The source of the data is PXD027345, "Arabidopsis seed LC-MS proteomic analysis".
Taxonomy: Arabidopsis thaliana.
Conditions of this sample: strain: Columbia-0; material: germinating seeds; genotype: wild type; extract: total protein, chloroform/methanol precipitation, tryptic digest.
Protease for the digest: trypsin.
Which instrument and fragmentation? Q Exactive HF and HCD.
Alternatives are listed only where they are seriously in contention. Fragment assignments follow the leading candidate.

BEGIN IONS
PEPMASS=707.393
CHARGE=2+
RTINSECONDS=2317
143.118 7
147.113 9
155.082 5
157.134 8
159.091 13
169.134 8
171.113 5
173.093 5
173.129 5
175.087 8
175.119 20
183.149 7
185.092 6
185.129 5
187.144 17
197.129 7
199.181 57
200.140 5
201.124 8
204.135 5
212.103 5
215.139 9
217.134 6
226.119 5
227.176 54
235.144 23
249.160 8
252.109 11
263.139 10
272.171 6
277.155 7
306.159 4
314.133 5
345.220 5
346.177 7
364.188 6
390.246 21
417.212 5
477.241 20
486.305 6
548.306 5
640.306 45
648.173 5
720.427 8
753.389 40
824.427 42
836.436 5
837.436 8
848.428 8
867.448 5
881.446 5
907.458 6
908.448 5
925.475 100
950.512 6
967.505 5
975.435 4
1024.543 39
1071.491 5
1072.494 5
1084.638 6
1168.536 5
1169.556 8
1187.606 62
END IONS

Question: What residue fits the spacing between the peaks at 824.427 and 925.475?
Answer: The interval measures 101.048 and matches threonine (T), residue mass 101.048.

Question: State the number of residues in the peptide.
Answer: Peptide length = 13 residues.

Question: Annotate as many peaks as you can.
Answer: 175.119 y1 +R; 477.241 y5; 640.306 y6 +Y; 753.389 y7 +L; 824.427 y8 +A; 925.475 y9 +T; 1024.543 y10 +V; 1187.606 y11 +Y; 227.176 b2 +LI; 907.458 y9-H2O; 908.448 y9-NH3; 199.181 a2; 155.082 internal-TA-H2O; 157.134 internal-AL-CO; 173.093 internal-TA; 173.129 internal-VT-CO; 185.129 internal-AL; 201.124 internal-VT; 235.144 internal-YV-CO; 249.160 internal-IY-CO; 263.139 internal-YV; 277.155 internal-IY; 346.177 internal-YVT-H2O; 364.188 internal-YVT

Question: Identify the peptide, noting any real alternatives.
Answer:
1. LIYVTALYSGTGR 0.99